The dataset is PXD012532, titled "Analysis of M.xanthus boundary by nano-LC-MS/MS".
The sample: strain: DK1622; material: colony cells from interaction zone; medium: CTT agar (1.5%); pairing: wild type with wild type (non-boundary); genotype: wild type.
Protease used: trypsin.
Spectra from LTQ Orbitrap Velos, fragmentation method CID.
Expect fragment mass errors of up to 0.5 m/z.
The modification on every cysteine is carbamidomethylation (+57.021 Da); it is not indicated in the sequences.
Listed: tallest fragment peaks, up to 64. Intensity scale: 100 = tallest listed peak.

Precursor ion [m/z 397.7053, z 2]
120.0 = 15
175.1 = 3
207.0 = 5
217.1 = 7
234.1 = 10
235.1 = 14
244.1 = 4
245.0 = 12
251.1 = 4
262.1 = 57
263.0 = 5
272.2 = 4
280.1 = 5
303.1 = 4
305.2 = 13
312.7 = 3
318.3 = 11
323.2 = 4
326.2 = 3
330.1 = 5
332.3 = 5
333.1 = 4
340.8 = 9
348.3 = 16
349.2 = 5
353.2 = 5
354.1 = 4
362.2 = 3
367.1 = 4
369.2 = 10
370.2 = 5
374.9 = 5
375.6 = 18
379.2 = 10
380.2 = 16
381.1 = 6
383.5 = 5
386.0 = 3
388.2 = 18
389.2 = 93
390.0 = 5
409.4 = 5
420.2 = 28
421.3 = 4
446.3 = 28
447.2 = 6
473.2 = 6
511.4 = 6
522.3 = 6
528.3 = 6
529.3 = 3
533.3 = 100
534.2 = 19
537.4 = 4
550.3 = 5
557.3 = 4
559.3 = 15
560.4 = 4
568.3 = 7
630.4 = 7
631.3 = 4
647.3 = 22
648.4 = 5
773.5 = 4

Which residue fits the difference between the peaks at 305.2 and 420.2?
Measured gap 115.0 versus residue mass 115.0: a match to aspartate (D).

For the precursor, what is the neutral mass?
A neutral mass of 793.396 Da follows from (m/z − 1.00728) × 2.

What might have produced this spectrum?
FNIDASK - 99%

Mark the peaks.
533.3,y5
389.2,p-H2O(2+)
262.1,b2
420.2,y4
647.3,y6
534.2,y5 iso1
305.2,y3
245.0,b2-NH3
234.1,y2 or a2
473.2,b4-NH3
244.1,b2-H2O
421.3,y4 iso1

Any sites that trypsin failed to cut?
No, none.